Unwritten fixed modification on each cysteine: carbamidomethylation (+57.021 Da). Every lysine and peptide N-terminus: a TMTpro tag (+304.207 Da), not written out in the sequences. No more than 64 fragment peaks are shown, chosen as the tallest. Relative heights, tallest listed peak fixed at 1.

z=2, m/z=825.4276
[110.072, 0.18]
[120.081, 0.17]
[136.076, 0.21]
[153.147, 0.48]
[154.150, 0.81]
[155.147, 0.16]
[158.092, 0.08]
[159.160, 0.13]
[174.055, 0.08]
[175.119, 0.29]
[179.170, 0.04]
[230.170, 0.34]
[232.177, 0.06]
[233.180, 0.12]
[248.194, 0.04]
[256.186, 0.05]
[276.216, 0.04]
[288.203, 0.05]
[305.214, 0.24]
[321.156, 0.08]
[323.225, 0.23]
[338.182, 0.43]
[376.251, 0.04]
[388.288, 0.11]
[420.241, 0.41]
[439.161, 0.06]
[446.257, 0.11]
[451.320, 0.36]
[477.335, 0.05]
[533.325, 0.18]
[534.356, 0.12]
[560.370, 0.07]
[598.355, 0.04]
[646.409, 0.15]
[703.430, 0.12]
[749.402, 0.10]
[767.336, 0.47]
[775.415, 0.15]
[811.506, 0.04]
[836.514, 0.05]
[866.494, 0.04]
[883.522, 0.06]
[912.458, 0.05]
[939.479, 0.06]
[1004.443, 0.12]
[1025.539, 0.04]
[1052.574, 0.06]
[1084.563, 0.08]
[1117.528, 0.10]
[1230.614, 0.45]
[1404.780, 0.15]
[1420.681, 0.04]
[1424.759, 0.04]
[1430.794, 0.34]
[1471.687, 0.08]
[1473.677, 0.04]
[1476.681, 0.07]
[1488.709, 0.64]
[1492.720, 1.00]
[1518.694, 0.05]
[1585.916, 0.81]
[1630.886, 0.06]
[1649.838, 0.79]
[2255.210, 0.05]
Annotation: 175.119 (y(1)), 338.182 (y(2)), 1004.443 (y(7)), 1117.528 (y(8)), 1230.614 (y(9)), 420.241 (b(1)), 533.325 (b(2)), 646.409 (b(3)), 703.430 (b(4)), 866.494 (b(5)), 1084.563 (b(6)), 158.092 (y(1)-NH3), 321.156 (y(2)-NH3), 767.336 (y(5)-NH3), 1649.838 (p), 439.161 (int GYW(diox)), 136.076 (Imm-Y), 305.214 (cleaved tag)
Top hit: DIIGYW(diox)VEYR (0.85); or none of these (0.15)
PTMs: dioxidation on W6; Calculated mass: 1648.8422 Da; Intensity explained: 35%; Backbone bonds with an ion: 8 of 9; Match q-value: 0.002; Source protein: Titin (TTN, A0A9F5I8Y1); Residues the ladder does not order: V7-E8

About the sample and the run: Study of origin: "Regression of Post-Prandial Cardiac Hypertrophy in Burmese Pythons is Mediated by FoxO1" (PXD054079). Material from Python bivittatus was analysed. Conditions of this sample: material: heart ventricle tissue; mixed: pooled feeding timepoints (TMT multiplex). Protease used: trypsin. These spectra were measured on Q Exactive HF-X. The software merged each recognised isotope cluster into one peak at charge 1.